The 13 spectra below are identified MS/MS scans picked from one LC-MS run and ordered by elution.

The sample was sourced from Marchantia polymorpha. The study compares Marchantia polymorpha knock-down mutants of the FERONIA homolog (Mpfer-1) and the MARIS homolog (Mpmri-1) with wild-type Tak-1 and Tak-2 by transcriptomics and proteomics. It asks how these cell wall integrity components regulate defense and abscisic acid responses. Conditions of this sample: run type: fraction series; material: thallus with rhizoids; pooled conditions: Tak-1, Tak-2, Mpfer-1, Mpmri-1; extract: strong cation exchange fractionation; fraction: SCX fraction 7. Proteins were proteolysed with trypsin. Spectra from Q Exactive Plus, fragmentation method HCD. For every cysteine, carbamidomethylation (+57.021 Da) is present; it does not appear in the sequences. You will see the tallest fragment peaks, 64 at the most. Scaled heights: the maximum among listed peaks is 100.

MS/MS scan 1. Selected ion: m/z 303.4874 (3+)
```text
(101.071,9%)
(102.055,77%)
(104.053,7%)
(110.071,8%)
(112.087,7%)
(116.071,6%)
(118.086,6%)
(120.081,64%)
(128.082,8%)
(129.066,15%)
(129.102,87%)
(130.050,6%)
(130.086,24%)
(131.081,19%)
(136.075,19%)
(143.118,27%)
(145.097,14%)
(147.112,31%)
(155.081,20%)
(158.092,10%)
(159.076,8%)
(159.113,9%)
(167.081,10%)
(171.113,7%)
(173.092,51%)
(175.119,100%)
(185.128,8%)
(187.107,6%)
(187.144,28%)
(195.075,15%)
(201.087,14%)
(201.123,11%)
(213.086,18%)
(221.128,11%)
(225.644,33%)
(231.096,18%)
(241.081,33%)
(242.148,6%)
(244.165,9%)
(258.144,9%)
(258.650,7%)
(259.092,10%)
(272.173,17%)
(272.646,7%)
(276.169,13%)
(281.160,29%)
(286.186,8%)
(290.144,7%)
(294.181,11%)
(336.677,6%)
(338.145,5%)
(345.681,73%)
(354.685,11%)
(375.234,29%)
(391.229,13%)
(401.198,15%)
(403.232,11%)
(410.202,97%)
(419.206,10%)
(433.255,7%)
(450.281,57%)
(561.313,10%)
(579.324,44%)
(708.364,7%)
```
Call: AEEEFKR - 99%
Modified residues: none
Elemental formula: C39H61N11O14
Matched intensity: 57%
Residues whose order the peaks leave open: F5-K6
Labelled peaks: 175.119: y1; 410.202: y6-H2O++; 102.055: E immonium; 345.681: y5-H2O++; 120.081: F immonium; 450.281: y3; 173.092: a2; 579.324: y4; 225.644: y3++; 241.081: internal-EE-H2O; 281.160: y4-H2O++; 231.096: internal-EE-CO; 201.087: b2; 276.169: internal-FK; 354.685: y5++; 419.206: y6++; 561.313: y4-H2O; 259.092: internal-EE; 158.092: y1-NH3; 286.186: y2-NH3; 112.087: R-NH3 immonium; 433.255: y3-NH3; 708.364: y5

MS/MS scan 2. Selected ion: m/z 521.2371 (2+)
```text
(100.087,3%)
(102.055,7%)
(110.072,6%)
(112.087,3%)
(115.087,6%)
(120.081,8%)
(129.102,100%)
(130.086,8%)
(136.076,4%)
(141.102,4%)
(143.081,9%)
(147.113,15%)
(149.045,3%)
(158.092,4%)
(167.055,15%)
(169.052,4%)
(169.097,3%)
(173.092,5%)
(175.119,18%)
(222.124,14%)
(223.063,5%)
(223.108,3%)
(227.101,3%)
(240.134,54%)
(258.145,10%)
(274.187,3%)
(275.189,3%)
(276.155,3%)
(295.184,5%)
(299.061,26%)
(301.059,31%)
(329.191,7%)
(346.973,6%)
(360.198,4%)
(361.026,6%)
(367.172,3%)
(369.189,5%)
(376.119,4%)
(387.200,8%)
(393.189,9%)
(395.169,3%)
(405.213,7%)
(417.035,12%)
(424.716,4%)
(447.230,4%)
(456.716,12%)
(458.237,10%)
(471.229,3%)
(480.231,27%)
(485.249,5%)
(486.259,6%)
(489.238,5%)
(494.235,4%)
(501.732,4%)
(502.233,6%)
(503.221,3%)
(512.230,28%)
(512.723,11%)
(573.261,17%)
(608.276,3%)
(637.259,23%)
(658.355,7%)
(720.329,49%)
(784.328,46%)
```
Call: EKFDEAM[Oxidation]R - 99%
Modified residues: oxidation on M7
Elemental formula: C43H68N12O16S
Matched intensity: 47%
Residues whose order the peaks leave open: D4-E5, A6-M7
Labelled peaks: 240.134: b2-H2O; 720.329: y6-CH4SO; 784.328: y6; 512.230: precursor-H2O++; 637.259: y5; 175.119: y1; 573.261: y5-CH4SO; 456.716: y7++; 512.723: precursor-NH3++; 258.145: b2; 458.237: y4-CH4SO; 393.189: y3; 120.081: F immonium; 387.200: b3-H2O; 102.055: a1; 329.191: y3-CH4SO; 405.213: b3; 502.233: b4-H2O; 489.238: precursor-CH4SO++; 158.092: y1-NH3; 424.716: y7-CH4SO++; 112.087: R-NH3 immonium

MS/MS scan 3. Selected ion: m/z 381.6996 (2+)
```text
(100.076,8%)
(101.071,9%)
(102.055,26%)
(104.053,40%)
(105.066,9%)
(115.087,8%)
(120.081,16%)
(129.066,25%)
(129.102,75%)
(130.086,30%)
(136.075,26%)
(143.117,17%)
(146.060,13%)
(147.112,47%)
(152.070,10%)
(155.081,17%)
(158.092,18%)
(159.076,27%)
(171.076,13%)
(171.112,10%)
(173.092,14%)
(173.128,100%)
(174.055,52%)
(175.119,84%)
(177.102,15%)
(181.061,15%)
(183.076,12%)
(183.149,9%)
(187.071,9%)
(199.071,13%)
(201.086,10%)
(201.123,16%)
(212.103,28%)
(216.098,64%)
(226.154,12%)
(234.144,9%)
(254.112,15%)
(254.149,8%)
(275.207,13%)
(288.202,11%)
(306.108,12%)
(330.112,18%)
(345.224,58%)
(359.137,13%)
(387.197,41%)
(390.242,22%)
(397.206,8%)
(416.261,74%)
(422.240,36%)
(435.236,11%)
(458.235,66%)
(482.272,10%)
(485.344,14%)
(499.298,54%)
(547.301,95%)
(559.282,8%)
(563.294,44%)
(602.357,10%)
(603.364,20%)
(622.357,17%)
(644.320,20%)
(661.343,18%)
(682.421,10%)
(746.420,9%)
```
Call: TNMAGIR - 99%
Modified residues: none
Elemental formula: C30H55N11O10S
Matched intensity: 31%
Residues whose order the peaks leave open: none
Labelled peaks: 547.301: y5; 175.119: y1; 416.261: y4; 216.098: b2; 345.224: y3; 104.053: M immonium; 644.320: y6-NH3; 330.112: b3-NH3; 158.092: y1-NH3; 661.343: y6; 199.071: b2-NH3; 288.202: y2

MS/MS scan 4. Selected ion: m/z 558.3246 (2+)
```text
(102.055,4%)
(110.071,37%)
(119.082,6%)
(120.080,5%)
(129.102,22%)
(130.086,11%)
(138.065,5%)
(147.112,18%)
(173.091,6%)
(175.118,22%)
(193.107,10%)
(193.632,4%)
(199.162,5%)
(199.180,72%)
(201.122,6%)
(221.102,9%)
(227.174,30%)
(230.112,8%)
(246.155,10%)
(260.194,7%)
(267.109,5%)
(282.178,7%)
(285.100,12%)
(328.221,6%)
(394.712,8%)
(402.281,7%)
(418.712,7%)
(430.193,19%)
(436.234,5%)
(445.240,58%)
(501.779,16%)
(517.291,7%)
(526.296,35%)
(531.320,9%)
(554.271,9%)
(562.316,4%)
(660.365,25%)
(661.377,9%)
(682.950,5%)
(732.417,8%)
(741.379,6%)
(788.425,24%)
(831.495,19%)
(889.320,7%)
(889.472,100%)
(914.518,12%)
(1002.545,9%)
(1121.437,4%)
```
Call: LITQEEVKR - 99%
Modified residues: none
Elemental formula: C48H86N14O16
Matched intensity: 55%
Residues whose order the peaks leave open: V7-K8
Labelled peaks: 889.472: y7; 199.180: a2; 445.240: y7++; 227.174: b2; 660.365: y5; 788.425: y6; 175.118: y1; 501.779: y8++; 531.320: y4; 1002.545: y8; 230.112: internal-TQ; 394.712: y6++; 402.281: y3; 328.221: b3; 436.234: y7-H2O++; 102.055: E immonium

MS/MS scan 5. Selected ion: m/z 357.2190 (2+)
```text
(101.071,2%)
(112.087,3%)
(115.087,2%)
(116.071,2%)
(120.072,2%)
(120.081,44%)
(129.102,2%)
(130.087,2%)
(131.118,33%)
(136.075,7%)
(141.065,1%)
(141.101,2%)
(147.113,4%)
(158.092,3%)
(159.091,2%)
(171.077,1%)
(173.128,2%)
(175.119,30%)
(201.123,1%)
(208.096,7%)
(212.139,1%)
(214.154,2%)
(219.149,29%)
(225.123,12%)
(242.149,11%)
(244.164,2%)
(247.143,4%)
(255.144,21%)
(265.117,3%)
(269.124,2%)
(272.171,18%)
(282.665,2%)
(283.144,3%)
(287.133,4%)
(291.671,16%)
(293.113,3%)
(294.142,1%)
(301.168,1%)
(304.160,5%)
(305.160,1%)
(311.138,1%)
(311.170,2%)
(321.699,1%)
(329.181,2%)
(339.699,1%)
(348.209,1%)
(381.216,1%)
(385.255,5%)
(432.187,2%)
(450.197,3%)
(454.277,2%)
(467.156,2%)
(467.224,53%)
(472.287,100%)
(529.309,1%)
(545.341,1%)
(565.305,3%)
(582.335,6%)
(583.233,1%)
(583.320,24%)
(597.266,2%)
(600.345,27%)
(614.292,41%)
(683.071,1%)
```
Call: LAGSPLR - 85%; alternatively LAGSLPR - 5%
These differ by one swap of neighbours.
Modified residues: none
Elemental formula: C31H56N10O9
Matched intensity: 41%
Protein: 1-phosphatidylinositol 4-kinase (AXG93_1433s1260, A0A176W8W1)
Protein positions: 553-559
Residues whose order the peaks leave open: P5-L6
Labelled peaks (best match): 472.287: y4; 175.119: y1; 600.345: y6; 583.320: y6-NH3; 291.671: y6-H2O++; 242.149: b3; 582.335: y6-H2O; 385.255: y3; 158.092: y1-NH3; 112.087: R-NH3 immonium; 454.277: y4-H2O; 214.154: a3; 329.181: b4; 311.170: b4-H2O; 348.209: precursor-H2O++; 529.309: y5

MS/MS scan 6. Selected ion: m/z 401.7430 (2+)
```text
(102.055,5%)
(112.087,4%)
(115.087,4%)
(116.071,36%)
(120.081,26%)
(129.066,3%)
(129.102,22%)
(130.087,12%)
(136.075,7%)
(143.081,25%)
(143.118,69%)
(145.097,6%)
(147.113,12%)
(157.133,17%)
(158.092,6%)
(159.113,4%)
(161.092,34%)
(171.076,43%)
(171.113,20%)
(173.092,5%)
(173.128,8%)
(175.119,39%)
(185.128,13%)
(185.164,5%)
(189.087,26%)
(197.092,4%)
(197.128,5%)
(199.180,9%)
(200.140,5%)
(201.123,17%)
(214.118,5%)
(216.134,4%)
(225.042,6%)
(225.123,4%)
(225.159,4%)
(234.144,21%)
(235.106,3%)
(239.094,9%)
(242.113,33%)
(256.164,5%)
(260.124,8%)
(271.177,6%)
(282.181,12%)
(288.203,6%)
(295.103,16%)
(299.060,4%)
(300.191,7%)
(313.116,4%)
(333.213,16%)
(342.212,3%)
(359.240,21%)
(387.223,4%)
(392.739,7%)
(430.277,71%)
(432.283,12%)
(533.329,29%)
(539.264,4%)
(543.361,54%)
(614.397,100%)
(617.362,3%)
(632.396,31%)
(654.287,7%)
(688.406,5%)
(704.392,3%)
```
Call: STALAALR - 99%
Modified residues: none
Elemental formula: C34H63N11O11
Matched intensity: 53%
Residues whose order the peaks leave open: S1-T2
Labelled peaks: 614.397: y6; 430.277: y4; 543.361: y5; 171.076: b2-H2O; 175.119: y1; 161.092: a2; 242.113: b3-H2O; 189.087: b2; 143.081: internal-AA; 359.240: y3; 157.133: internal-AL-CO; 185.128: internal-AL; 260.124: b3; 392.739: precursor-H2O++; 288.203: y2; 158.092: y1-NH3; 145.097: internal-TA-CO; 271.177: y2-NH3; 256.164: internal-ALA; 173.092: internal-TA; 115.087: internal-AA-CO; 112.087: R-NH3 immonium; 342.212: y3-NH3

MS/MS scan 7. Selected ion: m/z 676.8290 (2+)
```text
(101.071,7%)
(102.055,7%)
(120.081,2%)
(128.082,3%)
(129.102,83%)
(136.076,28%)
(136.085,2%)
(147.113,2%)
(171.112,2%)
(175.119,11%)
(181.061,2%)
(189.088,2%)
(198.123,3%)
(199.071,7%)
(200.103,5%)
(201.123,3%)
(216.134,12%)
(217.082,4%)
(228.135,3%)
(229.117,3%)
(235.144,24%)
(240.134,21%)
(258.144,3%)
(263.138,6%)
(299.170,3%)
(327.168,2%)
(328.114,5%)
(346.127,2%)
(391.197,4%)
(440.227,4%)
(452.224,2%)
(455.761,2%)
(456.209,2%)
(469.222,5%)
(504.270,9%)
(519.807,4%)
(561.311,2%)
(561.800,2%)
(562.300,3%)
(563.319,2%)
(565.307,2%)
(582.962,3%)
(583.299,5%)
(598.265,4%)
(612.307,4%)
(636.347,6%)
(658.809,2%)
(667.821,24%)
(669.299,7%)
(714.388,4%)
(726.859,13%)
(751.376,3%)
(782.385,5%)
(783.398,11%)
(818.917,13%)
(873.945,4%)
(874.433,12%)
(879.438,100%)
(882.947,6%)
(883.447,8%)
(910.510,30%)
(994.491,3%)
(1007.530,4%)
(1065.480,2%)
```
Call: ESEKPLAEYMR - 99%
Modified residues: none
Elemental formula: C58H93N15O20S
Matched intensity: 45%
Protein: Uncharacterized protein (AXG93_2953s1130, A0A176WNT8)
Protein positions: 76-86
Residues whose order the peaks leave open: Y9-M10
Labelled peaks: 879.438: y7; 136.076: Y immonium; 667.821: precursor-H2O++; 240.134: internal-EK-H2O; 175.119: y1; 504.270: y8++; 669.299: y5; 199.071: b2-H2O; 102.055: a1; 782.385: y6; 328.114: b3-H2O; 469.222: y3; 1007.530: y8; 612.307: y10++; 440.227: y7++; 217.082: b2; 598.265: y4; 258.144: internal-EK; 346.127: b3; 189.088: a2; 456.209: b4-H2O

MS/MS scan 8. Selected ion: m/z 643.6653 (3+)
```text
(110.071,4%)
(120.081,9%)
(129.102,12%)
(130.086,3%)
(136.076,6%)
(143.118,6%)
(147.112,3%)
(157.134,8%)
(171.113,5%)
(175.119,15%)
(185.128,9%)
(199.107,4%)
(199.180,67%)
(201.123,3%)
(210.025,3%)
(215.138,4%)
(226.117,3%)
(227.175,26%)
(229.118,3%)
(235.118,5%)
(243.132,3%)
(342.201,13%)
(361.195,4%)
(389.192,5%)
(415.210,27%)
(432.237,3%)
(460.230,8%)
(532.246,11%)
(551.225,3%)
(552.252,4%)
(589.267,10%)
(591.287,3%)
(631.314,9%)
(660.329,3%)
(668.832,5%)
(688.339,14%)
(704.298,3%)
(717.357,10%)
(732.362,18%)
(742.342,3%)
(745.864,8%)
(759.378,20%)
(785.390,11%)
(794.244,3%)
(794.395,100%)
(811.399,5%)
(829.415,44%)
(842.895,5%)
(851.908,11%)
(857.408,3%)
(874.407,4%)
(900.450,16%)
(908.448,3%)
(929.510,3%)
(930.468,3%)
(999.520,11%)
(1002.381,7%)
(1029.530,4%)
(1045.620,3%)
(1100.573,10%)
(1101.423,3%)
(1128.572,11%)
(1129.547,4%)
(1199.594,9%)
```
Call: LLDPGPHAEVAPTVNNER - 99%
Modified residues: none
Elemental formula: C83H133N25O28
Matched intensity: 75%
Residues whose order the peaks leave open: A8-E9, N15-E17
Labelled peaks: 794.395: y15++; 199.180: a2; 829.415: y7; 415.210: y7++; 227.175: b2; 732.362: y6; 900.450: y8; 175.119: y1; 342.201: b3; 999.520: y9; 851.908: y16++; 785.390: y15-H2O++; 532.246: y4; 717.357: y13++; 589.267: internal-PGPHAE; 1100.573: b11; 1199.594: y11; 631.314: y5; 745.864: y14++; 460.230: internal-PGPHA; 143.118: internal-VA-CO; 235.118: internal-PH; 842.895: y16-H2O++; 811.399: y7-H2O; 389.192: internal-PGPH; 171.113: internal-VA; 668.832: y12++; 199.107: internal-PT; 110.071: H immonium; 1029.530: b10; 908.448: y17++; 229.118: internal-LD; 930.468: b9; 201.123: internal-TV

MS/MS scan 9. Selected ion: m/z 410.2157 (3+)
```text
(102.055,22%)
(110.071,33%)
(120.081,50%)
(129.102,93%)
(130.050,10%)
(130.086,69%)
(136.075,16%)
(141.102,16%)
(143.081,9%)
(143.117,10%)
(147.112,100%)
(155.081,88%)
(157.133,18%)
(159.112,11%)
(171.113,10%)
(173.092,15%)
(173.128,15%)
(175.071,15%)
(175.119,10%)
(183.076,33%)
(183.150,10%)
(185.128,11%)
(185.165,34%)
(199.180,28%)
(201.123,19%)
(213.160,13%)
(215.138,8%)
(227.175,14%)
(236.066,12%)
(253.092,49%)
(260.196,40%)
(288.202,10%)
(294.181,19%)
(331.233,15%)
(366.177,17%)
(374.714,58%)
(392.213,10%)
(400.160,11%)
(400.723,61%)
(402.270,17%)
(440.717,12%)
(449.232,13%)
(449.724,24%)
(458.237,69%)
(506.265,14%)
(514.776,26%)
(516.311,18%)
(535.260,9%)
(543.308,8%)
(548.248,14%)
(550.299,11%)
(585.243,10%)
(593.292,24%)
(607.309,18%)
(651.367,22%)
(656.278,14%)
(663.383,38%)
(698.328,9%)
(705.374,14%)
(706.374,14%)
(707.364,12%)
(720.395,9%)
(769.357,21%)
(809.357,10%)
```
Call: EALDHFNAALK - 99%
Modified residues: none
Elemental formula: C55H85N15O17
Matched intensity: 59%
Residues whose order the peaks leave open: none
Labelled peaks: 147.112: y1; 129.102: y1-H2O; 130.086: y1-NH3; 458.237: y8++; 400.723: y7++; 120.081: F immonium; 253.092: internal-DH; 260.196: y2; 663.383: y6; 183.076: b2-H2O; 110.071: H immonium; 514.776: y9++; 449.724: y8-NH3++; 102.055: a1; 157.133: internal-AL-CO; 516.311: y5; 366.177: internal-LDH; 402.270: y4; 331.233: y3; 173.092: a2; 506.265: y9-NH3++; 548.248: b5-H2O; 449.232: y8-H2O++; 550.299: y10++; 400.160: internal-DHF; 185.128: internal-AL; 392.213: y7-NH3++; 809.357: b7-H2O; 143.081: internal-AA

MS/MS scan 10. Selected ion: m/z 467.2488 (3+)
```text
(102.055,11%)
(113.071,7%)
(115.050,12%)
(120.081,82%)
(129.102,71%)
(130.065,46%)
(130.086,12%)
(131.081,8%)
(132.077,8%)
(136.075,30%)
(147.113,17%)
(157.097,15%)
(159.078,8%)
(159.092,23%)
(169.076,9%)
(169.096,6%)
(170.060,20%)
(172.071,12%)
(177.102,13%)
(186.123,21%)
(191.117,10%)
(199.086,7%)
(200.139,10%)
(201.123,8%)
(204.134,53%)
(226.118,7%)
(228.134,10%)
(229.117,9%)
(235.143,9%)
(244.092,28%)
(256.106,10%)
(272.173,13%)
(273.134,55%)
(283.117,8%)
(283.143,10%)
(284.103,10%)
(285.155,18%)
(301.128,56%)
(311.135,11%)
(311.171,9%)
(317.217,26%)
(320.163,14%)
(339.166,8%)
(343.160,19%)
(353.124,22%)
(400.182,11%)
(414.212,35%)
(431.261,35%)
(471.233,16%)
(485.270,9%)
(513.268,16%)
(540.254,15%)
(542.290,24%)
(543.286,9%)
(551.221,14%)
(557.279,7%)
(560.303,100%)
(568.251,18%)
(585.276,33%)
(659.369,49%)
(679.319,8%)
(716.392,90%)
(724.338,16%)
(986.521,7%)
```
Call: NWIGNVGVENIGK - 99%
Modified residues: none
Elemental formula: C62H98N18O19
Matched intensity: 67%
Residues whose order the peaks leave open: N1-W2
Labelled peaks: 560.303: y5; 716.392: y7; 129.102: y1-H2O; 301.128: b2; 273.134: a2; 204.134: y2; 659.369: y6; 414.212: b3; 431.261: y4; 585.276: b5; 244.092: internal-EN; 317.217: y3; 542.290: y5-H2O; 159.092: W immonium; 186.123: y2-H2O; 343.160: internal-VEN; 568.251: b5-NH3; 285.155: internal-IGN; 147.113: y1; 724.338: b7-NH3; 471.233: b4; 157.097: internal-VG; 130.086: y1-NH3; 172.071: internal-GN; 400.182: internal-GVEN; 102.055: E immonium; 200.139: internal-NI-CO; 284.103: b2-NH3; 228.134: internal-NI; 229.117: internal-VE; 283.117: b2-H2O; 201.123: internal-VE-CO; 986.521: y10; 557.279: a5

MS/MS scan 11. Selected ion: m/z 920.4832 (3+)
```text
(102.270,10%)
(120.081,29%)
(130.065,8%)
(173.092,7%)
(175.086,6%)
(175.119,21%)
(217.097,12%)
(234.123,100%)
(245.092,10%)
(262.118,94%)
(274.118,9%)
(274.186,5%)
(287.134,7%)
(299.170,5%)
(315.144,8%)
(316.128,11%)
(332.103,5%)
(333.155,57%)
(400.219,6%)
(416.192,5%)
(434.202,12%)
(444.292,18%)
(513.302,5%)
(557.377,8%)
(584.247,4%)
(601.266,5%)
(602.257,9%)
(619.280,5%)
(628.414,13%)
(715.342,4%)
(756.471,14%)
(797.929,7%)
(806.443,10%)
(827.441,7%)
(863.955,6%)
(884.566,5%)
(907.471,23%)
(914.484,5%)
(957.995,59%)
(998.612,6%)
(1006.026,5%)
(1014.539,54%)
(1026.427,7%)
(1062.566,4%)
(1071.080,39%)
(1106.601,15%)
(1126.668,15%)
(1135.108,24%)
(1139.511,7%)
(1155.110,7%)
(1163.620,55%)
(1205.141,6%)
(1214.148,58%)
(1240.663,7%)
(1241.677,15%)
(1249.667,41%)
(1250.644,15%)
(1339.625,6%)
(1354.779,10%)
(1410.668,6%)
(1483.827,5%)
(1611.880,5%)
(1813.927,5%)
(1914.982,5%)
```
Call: NFATGGALLTSDQELDQNKQALGLVR - 99%
Modified residues: none
Elemental formula: C118H195N35O41
Matched intensity: 88%
Protein: peroxidase (AXG93_1847s1510, A0A176VIS0)
Protein positions: 390-415
Residues whose order the peaks leave open: N1-F2, L15-D16, G23-L24
Labelled peaks: 234.123: a2; 262.118: b2; 957.995: y17++; 1214.148: y23++; 333.155: b3; 1163.620: y22++; 1014.539: y18++; 1249.667: y24++; 1071.080: y19++; 120.081: F immonium; 1135.108: y21++; 907.471: y16++; 175.119: y1; 444.292: y4; 1126.668: y10; 1106.601: y20++; 756.471: y7; 628.414: y6; 434.202: b4; 316.128: b3-NH3; 245.092: b2-NH3; 806.443: y14++; 1354.779: y12; 602.257: b7-NH3; 315.144: b3-H2O; 557.377: y5; 827.441: b9-H2O; 287.134: internal-ATGG; 173.092: internal-AT; 1240.663: y24-H2O++; 797.929: y14-NH3++; 1155.110: y22-NH3++; 1205.141: y23-H2O++; 863.955: y15++; 998.612: y9; 274.186: y2; 1006.026: y18-NH3++; 1914.982: y17; 299.170: internal-GGAL; 884.566: y8; 1813.927: y16; 914.484: precursor-H2O+++; 1483.827: y13; 1611.880: y14; 601.266: b7-H2O; 619.280: b7; 416.192: b4-H2O; 715.342: b8-NH3; 1062.566: y19-NH3++

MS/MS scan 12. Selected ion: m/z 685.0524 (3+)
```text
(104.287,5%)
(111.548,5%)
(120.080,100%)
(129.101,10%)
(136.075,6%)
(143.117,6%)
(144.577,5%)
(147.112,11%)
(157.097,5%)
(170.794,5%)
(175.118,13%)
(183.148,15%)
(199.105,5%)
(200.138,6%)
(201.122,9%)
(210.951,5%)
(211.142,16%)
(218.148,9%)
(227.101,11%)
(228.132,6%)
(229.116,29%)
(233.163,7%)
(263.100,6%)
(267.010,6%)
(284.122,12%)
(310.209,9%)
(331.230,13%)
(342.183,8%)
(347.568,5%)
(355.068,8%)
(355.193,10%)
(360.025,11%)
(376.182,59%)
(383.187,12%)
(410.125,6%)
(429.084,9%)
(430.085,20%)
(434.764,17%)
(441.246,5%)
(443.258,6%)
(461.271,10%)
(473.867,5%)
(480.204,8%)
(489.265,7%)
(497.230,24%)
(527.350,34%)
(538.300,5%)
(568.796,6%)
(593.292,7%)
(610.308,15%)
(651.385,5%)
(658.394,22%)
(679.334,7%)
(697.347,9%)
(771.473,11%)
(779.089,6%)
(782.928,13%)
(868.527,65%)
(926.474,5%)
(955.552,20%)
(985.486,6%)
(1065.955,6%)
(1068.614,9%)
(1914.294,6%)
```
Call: LDFIPEGVNLSPIMPVLAK - 99%
Modified residues: none
Elemental formula: C96H157N21O26S
Matched intensity: 73%
Protein: Protein kinase domain-containing protein (AXG93_4905s1280, A0A176VHJ8)
Protein positions: 462-480
Residues whose order the peaks leave open: L1-D2, P5-N9, P15-V16
Labelled peaks: 120.080: F immonium; 868.527: y8; 376.182: b3; 527.350: y5; 229.116: b2; 497.230: internal-PEGVN; 658.394: y6; 955.552: y9; 434.764: y8++; 211.142: internal-IP; 183.148: internal-IP-CO; 782.928: y15++; 331.230: y3; 383.187: internal-PEGV; 284.122: internal-PEG; 227.101: internal-PE; 771.473: y7; 147.112: y1; 129.101: y1-H2O; 461.271: a4; 310.209: internal-PVL; 201.122: a2; 697.347: b6-H2O; 218.148: y2; 342.183: internal-PIM; 489.265: b4; 985.486: b9; 200.138: y2-H2O; 228.132: internal-NL; 263.100: internal-DF; 199.105: internal-PE-CO; 538.300: internal-PIMPV; 441.246: internal-IMPV; 651.385: internal-PIMPVL; 157.097: internal-GV

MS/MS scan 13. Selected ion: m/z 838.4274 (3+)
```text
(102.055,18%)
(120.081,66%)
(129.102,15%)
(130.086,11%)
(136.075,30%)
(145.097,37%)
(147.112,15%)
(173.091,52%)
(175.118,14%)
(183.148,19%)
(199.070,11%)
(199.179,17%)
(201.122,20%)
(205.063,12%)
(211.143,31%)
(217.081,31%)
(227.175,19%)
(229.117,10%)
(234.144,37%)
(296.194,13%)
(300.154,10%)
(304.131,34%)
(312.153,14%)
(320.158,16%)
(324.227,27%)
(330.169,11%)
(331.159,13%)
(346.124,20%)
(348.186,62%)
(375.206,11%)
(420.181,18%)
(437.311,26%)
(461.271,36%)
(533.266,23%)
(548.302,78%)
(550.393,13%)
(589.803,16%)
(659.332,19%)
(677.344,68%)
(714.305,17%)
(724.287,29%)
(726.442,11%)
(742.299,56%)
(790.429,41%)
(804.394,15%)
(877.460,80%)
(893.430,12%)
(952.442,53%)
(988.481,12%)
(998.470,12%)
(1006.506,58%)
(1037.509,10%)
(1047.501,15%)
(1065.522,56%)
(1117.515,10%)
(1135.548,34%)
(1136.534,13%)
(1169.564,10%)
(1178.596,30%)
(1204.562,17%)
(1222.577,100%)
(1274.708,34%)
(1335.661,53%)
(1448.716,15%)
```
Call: TAFSDGYPILIISEESLESLNSK - 99%
Modified residues: none
Elemental formula: C112H177N25O40
Matched intensity: 82%
Protein: MOSC domain-containing protein (AXG93_4666s1320, A0A176W3I8)
Protein positions: 157-179
Residues whose order the peaks leave open: T1-A2, S4-Y7, P8-I9
Labelled peaks: 1222.577: y11; 877.460: y8; 548.302: y5; 677.344: y6; 120.081: F immonium; 348.186: y3; 1006.506: y9; 742.299: b7; 1065.522: b10; 952.442: b9; 1335.661: y12; 173.091: b2; 790.429: y7; 234.144: y2; 145.097: a2; 461.271: y4; 1135.548: y10; 211.143: internal-PI; 217.081: internal-SE; 1178.596: b11; 136.075: Y immonium; 724.287: b7-H2O; 324.227: internal-PIL; 437.311: internal-PILI; 201.122: internal-IS; 346.124: internal-SEE; 659.332: y6-H2O; 183.148: internal-PI-CO; 227.175: internal-IL; 102.055: E immonium; 199.179: internal-IL-CO; 714.305: a7; 1204.562: y11-H2O; 320.158: b3; 129.102: y1-H2O; 147.112: y1; 1047.501: b10-H2O; 550.393: internal-PILII; 331.159: y3-NH3; 988.481: y9-H2O; 199.070: internal-SE-H2O; 130.086: y1-NH3; 330.169: y6-H2O++